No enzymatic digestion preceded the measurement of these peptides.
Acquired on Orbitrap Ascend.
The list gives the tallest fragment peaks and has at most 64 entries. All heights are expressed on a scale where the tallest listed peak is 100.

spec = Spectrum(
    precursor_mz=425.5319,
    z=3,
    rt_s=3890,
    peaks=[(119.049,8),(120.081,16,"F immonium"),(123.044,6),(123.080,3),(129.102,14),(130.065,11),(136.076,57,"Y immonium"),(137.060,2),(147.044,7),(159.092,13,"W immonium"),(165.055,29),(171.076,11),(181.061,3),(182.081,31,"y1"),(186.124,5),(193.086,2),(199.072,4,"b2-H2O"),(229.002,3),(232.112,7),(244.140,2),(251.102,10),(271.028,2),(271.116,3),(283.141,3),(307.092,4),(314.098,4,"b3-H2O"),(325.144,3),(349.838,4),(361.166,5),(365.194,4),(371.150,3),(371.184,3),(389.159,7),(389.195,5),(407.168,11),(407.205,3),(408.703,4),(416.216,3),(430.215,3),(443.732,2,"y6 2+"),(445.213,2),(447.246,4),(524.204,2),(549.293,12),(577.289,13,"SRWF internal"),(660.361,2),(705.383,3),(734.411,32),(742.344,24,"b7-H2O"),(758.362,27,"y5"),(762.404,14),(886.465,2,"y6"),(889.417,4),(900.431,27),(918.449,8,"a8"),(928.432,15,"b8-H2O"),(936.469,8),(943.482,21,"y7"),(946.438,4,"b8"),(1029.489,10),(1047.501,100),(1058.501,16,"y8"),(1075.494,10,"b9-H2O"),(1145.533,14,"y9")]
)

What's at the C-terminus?
Tyrosine [Y].

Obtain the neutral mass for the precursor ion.
1273.574 Da, which is the difference m/z − 1.00728 multiplied by 3.

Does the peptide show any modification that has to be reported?
No reportable modification.

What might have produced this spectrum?
1) ESDGKSRWFY | very strong

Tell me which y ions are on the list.
y1, y5, y6, y7, y8 and y9.

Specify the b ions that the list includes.
b8.